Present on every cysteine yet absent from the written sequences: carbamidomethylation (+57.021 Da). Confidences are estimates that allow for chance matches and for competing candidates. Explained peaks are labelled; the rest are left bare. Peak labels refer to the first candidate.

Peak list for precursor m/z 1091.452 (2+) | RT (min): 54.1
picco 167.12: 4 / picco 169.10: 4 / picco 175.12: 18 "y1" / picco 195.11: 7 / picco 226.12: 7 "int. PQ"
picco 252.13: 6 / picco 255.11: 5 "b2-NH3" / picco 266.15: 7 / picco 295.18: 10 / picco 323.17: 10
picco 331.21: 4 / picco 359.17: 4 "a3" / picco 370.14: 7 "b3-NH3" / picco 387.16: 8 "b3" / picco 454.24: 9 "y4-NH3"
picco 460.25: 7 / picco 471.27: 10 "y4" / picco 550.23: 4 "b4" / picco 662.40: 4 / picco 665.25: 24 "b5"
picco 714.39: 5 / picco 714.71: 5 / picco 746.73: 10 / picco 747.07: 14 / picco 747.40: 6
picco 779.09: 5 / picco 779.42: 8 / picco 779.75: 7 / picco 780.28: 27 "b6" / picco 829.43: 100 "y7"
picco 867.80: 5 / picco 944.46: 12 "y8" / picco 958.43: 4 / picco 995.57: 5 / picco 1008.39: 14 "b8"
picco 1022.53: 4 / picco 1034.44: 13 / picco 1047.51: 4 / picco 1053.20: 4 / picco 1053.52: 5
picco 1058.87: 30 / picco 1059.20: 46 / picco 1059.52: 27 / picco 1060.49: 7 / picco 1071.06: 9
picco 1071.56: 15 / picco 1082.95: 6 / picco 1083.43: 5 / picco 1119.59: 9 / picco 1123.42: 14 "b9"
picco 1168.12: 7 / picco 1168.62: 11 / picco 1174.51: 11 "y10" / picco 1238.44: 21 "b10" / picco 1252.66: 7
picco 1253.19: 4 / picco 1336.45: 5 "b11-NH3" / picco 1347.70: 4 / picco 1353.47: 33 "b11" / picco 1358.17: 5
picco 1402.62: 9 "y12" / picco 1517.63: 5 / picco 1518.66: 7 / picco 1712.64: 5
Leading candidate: DRDYDDIDDDDPFNPQAR 0.99
Mods: none | Formula: C90H128N26O38 | Theoretical neutral mass: 2180.8883 Da | Share of listed intensity explained: 48% | Cleavages seen: 10 of 17 | Protein match: Protein tweety homolog 2 (Ttyh2, Q3TH73) | Precursor neutral mass: 2180.889 Da | Residues the ladder does not order: D1-D3, I7-D8, P12-N14, P15-A17

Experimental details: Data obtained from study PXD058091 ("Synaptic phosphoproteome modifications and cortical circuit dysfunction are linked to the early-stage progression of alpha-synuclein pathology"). The sample is from Mus musculus. Sample details: strain: C57; material: sensorimotor cortex homogenate; treatment: alpha-synuclein preformed fibrils; time: 3 months post-injection; extract: phosphopeptide enrichment (PolyMAC). Proteins were digested with trypsin. Fragmentation was carried out by HCD, with Orbitrap Fusion Lumos as the instrument.